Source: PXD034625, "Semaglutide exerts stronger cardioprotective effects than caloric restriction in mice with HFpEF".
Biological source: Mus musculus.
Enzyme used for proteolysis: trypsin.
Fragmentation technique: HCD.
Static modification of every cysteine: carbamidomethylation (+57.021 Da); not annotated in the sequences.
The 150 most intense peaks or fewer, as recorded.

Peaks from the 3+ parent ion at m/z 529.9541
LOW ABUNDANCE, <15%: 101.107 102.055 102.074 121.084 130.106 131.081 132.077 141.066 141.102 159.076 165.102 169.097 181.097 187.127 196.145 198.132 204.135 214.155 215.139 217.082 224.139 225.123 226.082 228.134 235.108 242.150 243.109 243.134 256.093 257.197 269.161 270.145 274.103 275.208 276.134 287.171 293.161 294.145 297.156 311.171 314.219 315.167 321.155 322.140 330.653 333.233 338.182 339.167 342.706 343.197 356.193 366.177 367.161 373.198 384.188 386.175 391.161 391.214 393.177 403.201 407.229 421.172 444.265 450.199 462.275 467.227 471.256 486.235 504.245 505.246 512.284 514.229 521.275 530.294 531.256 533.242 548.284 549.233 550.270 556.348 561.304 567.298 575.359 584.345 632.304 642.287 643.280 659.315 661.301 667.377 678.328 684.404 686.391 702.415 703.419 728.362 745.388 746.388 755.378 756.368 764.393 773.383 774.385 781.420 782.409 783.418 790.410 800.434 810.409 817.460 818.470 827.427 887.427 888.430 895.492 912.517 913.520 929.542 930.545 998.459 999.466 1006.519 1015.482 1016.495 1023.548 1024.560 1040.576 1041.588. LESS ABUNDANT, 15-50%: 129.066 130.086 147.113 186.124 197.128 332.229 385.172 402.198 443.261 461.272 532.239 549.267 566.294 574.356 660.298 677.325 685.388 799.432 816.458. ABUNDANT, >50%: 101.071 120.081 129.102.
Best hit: not identified
Precursor neutral mass: 1586.840 Da